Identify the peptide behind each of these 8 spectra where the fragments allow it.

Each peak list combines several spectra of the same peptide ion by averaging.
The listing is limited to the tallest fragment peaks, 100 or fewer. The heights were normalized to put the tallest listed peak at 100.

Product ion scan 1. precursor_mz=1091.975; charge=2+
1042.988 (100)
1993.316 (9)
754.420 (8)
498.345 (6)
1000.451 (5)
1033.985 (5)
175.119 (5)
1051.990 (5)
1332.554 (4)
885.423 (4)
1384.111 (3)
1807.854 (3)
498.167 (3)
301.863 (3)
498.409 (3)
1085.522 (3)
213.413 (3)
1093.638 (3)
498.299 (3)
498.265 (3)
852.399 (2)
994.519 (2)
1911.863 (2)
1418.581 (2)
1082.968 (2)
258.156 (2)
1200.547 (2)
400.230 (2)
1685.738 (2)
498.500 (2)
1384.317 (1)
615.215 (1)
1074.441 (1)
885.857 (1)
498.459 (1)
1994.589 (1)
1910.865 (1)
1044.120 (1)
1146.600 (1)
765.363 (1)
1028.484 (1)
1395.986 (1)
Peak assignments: y1 = 175.119, y2-H3PO4 = 258.156, b4 = 400.230, y7-H3PO4 = 754.420, y6 = 765.363, y7 = 852.399, b8 = 885.423, b9 = 1000.451, parent-H3PO4 2+ = 1042.988, parent-H2O 2+ = 1082.968, y10-H3PO4 = 1085.522, y11-H3PO4 = 1200.547, b13 = 1418.581, y15-H3PO4 = 1685.738, b18-H3PO4 = 1910.865, b18-H3PO4 isotope = 1911.863
Call: SGVRPLC(cam)DDESDSPQAIT(ph)R
How sure: probable

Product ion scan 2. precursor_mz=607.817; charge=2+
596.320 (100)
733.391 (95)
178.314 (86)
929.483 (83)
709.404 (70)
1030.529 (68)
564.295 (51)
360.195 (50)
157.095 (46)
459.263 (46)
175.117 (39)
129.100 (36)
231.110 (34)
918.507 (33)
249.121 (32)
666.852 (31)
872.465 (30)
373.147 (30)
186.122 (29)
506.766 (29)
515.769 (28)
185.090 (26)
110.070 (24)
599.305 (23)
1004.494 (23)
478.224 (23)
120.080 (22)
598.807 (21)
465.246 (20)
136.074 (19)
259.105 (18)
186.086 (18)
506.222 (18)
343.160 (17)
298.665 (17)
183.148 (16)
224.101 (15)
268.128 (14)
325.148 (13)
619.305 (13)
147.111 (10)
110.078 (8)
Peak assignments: Imm-H = 110.070, Imm-Y = 136.074, a2 = 157.095, y1 = 175.117, b2 = 185.090, int(GGA) = 186.086, b3-H2O = 268.128, y6 2+ = 298.665, b4-H2O = 325.148, b4 = 343.160, y4 = 360.195, y5 = 459.263, y9 2+ = 465.246, a5 = 478.224, b5 = 506.222, y10-H2O 2+ = 506.766, y10 2+ = 515.769, y11 2+ = 564.295, y6 = 596.320, parent-H2O 2+ = 598.807, parent-H2O 2+ isotope = 599.305, b6 = 619.305, y7 = 709.404, y8 = 872.465, y9 = 929.483, y10 = 1030.529
Call: SPTGYLHVGGAR
How sure: secure

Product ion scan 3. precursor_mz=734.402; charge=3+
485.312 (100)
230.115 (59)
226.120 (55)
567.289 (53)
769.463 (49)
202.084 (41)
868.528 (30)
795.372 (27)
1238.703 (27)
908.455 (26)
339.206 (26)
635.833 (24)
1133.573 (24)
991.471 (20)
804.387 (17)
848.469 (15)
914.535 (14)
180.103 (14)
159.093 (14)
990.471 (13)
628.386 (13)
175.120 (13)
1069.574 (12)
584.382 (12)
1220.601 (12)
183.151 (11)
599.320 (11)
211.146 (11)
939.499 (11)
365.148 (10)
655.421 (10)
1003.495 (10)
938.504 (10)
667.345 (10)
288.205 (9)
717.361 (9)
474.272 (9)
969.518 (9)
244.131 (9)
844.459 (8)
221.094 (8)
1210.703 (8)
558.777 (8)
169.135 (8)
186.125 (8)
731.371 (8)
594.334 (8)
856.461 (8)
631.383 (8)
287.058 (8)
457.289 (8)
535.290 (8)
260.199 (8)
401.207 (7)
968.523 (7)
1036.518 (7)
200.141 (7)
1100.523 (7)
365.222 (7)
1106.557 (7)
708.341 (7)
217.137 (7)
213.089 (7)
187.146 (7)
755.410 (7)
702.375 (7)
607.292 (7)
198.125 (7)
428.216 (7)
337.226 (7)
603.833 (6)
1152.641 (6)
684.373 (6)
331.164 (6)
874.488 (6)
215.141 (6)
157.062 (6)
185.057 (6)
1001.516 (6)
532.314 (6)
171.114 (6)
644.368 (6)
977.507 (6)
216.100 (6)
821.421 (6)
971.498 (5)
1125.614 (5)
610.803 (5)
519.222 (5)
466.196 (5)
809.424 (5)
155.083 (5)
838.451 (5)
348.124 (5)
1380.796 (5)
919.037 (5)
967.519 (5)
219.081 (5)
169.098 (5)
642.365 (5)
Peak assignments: b2-NH3 = 185.057, b2 = 202.084, int(TAG) = 230.115, y2 = 260.199, int(PQL) = 339.206, b3-NH3 = 348.124, b3 = 365.148, b4 = 466.196, y4 = 485.312, b5-H2O = 519.222, y5 = 584.382, b12 2+ = 610.803, y6 = 655.421, b13 2+ = 667.345, y7 = 769.463, b8-NH3 = 804.387, b16 2+ = 809.424, b8 = 821.421, y8 = 868.528, y18 2+ = 919.037, b10 = 977.507, b11 = 1106.557, b12 = 1220.601, y13 = 1380.796
Call: SNYTAGKVGVENLVNAVPQLK
How sure: secure

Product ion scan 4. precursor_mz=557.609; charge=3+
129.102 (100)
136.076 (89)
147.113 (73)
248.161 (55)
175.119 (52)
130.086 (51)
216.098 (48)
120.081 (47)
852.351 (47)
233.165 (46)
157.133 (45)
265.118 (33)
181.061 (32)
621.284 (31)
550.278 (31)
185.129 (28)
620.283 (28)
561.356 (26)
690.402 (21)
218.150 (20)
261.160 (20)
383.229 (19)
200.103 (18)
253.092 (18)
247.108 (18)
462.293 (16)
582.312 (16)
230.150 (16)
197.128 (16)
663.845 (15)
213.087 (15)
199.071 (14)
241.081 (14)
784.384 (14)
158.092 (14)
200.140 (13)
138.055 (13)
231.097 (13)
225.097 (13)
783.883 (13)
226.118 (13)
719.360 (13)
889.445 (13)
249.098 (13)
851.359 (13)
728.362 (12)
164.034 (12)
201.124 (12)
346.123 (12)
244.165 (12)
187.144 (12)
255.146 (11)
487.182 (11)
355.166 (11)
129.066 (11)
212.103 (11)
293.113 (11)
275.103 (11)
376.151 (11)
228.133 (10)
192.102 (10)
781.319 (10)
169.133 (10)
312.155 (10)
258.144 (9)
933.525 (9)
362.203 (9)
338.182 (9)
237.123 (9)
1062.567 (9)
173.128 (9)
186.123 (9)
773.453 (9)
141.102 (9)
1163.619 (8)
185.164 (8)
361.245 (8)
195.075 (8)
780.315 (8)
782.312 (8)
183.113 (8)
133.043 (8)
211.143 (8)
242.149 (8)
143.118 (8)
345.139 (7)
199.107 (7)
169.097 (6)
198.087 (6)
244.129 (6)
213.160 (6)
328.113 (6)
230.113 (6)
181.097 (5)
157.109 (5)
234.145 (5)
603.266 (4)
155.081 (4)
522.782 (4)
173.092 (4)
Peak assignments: y1-H2O = 129.102, y1-NH3 = 130.086, Imm-Y = 136.076, y1 = 147.113, b2-H2O = 198.087, b2-NH3 = 199.071, b2 = 216.098, y2-H2O = 230.150, y2 = 248.161, b3-NH3 = 328.113, b3 = 345.139, int(TED) = 346.123, y3 = 361.245, y4 = 462.293, y9-H2O 2+ = 522.782, y5 = 561.356, y10 2+ = 582.312, y11 2+ = 663.845, y6 = 690.402, y12-H2O 2+ = 719.360, y12 2+ = 728.362, y13-NH3 2+ = 783.883, y13-NH3 2+ isotope = 784.384, y8 = 933.525, y9 = 1062.567, y10 = 1163.619
Call: SQEYTEDKEVTLTK
How sure: secure

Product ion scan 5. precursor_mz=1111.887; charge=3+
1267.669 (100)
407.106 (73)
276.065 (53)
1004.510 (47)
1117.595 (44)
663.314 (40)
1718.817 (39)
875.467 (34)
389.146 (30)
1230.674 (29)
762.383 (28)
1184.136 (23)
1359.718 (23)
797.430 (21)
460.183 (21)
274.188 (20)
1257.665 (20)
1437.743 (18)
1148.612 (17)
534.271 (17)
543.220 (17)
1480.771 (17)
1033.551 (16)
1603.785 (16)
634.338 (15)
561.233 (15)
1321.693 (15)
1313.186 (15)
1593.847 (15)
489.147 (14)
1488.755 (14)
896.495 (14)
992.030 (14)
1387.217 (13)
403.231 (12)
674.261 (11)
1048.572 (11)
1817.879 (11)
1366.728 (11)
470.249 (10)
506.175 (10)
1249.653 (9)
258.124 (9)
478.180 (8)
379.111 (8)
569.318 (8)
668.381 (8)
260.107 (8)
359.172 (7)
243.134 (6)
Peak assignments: int(EI) = 243.134, int(WA) = 258.124, int(MQ) = 260.107, int(WAT) = 359.172, b3 = 389.146, b4 = 460.183, y4 = 470.249, b5-H2O = 543.220, b5 = 561.233, y5 = 569.318, y11 2+ = 634.338, y6 = 668.381, b6-H2O = 674.261, y7 = 797.430, y8 = 896.495, y17 2+ = 992.030, y9 = 1033.551, y18 2+ = 1048.572, y20 2+ = 1148.612, y21 2+ = 1184.136, y11-H2O = 1249.653, y22 2+ = 1257.665, y11 = 1267.669, y23-NH3 2+ = 1313.186, y23 2+ = 1321.693, y12 = 1366.728, y24 2+ = 1387.217, y25 2+ = 1437.743, y13 = 1480.771, y14 = 1593.847
Call: SDWATMQFAAEIFEILNVPHHVEVVSAHR
How sure: secure

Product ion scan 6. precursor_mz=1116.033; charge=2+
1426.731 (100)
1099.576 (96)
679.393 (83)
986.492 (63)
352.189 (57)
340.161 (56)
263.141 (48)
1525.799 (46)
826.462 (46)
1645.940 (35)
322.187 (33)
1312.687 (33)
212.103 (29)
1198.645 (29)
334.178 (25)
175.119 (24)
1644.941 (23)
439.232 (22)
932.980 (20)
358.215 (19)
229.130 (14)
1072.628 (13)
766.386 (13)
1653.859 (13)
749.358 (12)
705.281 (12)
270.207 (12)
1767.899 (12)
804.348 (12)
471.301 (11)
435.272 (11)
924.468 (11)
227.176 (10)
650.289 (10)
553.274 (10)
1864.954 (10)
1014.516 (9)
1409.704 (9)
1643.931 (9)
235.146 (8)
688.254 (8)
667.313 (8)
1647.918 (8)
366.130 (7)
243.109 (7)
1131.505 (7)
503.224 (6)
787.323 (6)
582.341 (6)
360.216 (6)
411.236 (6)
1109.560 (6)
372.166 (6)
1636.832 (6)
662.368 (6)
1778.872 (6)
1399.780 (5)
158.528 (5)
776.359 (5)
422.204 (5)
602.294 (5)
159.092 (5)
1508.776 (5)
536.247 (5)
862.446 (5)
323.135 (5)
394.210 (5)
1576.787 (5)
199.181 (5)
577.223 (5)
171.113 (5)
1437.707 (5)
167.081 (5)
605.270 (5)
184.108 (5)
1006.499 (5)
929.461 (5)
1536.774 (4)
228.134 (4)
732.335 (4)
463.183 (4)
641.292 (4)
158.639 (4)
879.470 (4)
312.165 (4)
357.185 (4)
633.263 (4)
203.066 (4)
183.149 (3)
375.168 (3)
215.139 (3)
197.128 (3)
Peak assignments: y1 = 175.119, b2 = 203.066, int(QV) = 228.134, y2 = 322.187, int(PFI) = 358.215, b3 = 366.130, y3 = 435.272, b4 = 463.183, y4 = 582.341, y5-NH3 = 662.368, y5 = 679.393, b6-H2O = 688.254, b7-H2O = 787.323, y6 = 826.462, y7 = 986.492, y16-NH3 2+ = 1006.499, y8 = 1099.576, y9 = 1198.645, y10 = 1312.687, y11-NH3 = 1409.704, y11 = 1426.731, y12-NH3 = 1508.776, y12 = 1525.799, y13-NH3 = 1636.832, y13 = 1653.859
Call: SDYPN(deam)QVNNVLC(cam)FPFIFR
How sure: secure

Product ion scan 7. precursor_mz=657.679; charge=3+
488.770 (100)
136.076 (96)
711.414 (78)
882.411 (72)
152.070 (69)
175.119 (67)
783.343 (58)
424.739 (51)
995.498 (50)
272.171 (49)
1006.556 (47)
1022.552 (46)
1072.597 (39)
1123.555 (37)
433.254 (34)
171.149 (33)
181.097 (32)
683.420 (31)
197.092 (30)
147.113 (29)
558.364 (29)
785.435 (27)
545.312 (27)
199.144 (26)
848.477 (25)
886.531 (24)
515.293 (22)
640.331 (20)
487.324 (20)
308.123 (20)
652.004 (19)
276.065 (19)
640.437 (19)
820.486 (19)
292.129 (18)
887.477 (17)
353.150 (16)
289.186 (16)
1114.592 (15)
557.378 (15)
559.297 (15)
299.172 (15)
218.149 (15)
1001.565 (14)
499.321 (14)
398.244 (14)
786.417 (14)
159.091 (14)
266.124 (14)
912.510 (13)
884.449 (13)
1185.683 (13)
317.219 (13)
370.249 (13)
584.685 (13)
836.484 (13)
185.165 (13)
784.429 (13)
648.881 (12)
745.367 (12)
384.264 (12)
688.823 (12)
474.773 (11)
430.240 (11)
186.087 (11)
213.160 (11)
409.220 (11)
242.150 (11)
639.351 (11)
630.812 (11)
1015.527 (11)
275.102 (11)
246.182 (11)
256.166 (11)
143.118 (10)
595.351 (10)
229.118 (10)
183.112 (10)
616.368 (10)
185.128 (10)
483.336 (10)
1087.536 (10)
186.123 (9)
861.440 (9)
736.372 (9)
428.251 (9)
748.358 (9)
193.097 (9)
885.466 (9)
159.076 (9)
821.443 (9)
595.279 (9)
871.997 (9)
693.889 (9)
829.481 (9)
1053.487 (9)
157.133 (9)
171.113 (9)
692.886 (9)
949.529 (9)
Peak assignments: Imm-Y = 136.076, y1 = 175.119, b4-NH3 2+ = 193.097, int(QIVG) = 398.244, y3 = 409.220, b8 2+ = 424.739, b9 2+ = 488.770, b5 = 515.293, b10 2+ = 545.312, y5 = 595.279, y11 2+ = 630.812, parent-NH3 3+ = 652.004, a7 = 683.420, b7 = 711.414, y7 = 783.343, a8 = 820.486, b8 = 848.477, y8 = 882.411, y9 = 995.498, b10-NH3 = 1072.597, y10 = 1123.555
Call: RSGTLPVHQIVGMGEAYR
How sure: secure

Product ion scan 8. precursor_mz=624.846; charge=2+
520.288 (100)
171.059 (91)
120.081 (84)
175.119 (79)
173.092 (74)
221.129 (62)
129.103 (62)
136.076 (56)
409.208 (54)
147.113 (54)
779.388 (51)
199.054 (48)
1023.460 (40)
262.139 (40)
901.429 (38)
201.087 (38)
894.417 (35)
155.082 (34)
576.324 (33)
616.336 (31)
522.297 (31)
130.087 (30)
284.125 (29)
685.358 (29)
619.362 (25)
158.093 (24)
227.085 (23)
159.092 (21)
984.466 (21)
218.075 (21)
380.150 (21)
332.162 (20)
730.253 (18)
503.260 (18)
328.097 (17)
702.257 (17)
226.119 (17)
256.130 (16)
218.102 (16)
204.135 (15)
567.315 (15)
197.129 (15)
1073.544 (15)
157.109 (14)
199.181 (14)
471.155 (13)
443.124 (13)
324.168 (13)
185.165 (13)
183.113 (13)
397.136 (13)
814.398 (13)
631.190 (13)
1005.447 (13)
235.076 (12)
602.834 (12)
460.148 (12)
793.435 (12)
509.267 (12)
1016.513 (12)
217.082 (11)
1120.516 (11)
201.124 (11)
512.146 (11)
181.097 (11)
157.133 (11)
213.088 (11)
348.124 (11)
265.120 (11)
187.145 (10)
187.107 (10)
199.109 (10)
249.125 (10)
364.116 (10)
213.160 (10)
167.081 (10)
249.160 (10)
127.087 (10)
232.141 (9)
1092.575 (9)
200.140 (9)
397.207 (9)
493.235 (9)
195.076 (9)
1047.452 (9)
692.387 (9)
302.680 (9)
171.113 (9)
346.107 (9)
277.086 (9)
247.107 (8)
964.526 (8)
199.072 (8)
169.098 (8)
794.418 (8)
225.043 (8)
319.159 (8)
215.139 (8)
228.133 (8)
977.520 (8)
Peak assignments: none made
Call: unidentified

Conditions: Biological source: Escherichia coli. Fragmentation was done with HCD.